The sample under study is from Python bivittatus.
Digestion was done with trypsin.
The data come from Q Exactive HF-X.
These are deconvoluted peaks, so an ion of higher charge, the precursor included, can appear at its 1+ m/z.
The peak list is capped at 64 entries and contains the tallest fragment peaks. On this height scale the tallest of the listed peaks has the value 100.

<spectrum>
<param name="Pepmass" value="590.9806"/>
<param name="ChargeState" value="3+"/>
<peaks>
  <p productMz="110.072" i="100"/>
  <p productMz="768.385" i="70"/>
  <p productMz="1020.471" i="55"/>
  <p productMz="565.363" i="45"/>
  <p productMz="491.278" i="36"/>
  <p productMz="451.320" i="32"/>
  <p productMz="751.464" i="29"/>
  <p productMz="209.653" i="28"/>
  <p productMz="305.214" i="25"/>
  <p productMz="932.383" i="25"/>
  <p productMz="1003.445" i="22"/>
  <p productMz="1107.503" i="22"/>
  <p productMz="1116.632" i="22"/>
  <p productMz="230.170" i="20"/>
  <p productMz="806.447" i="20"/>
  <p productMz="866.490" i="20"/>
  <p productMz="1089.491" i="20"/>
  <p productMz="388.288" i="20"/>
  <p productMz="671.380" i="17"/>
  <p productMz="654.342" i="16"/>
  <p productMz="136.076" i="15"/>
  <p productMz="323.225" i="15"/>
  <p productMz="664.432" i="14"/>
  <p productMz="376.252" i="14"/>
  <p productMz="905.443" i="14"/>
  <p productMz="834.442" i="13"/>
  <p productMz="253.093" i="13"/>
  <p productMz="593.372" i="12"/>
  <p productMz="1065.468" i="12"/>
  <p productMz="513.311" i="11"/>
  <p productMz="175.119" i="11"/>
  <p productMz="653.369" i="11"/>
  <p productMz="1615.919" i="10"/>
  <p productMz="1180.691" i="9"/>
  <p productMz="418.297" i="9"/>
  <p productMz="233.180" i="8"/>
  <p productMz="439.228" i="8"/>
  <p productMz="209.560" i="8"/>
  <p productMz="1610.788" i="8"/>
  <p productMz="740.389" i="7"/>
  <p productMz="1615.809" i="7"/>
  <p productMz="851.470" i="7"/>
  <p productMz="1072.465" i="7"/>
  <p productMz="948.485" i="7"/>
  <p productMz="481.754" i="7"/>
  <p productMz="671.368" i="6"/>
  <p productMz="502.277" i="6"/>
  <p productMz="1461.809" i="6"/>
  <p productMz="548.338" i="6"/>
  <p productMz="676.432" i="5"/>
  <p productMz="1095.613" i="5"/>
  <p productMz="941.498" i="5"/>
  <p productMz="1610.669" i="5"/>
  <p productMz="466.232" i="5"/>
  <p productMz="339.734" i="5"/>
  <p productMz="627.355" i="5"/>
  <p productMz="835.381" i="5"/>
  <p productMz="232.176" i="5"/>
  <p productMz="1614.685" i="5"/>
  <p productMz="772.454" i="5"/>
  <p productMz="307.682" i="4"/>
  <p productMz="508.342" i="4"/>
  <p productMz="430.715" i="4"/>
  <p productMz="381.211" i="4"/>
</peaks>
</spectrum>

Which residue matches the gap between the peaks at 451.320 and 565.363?
gap=114.043; residue=asparagine (N); residue mass=114.043

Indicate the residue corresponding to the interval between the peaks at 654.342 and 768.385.
The gap is 114.043, which matches asparagine (N), residue mass 114.043.

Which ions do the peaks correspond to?
y1 +K[TMTpro] 451.320, y2 +N 565.363, y3 +V 664.432, y4 +S 751.464, y5 +D 866.490, y6 2+ +H 502.277, b1 +[TMTpro]-A 376.252, b2 +D 491.278, b3 +Y 654.342, b4 +N 768.385, b5 +H 905.443, b6 +D 1020.471, b7 +S 1107.503, y2-NH3 548.338, b6-NH3 1003.445, b7-H2O 1089.491, a4 740.389, int. HD 253.093, H immonium 110.072, Y immonium 136.076, whole tag 305.214

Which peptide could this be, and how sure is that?
[TMTpro]-ADYNHDSVNK[TMTpro], probability 99%

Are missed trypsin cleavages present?
None.

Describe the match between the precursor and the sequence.
+0.3 ppm, based on a calculated m/z of 590.9804.

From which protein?
Dynein light chain Tctex-type 3 (DYNLT3, A0A9F2WLV8), residues 33 to 42.

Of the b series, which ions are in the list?
b1, b2, b3, b4, b5, b6 and b7.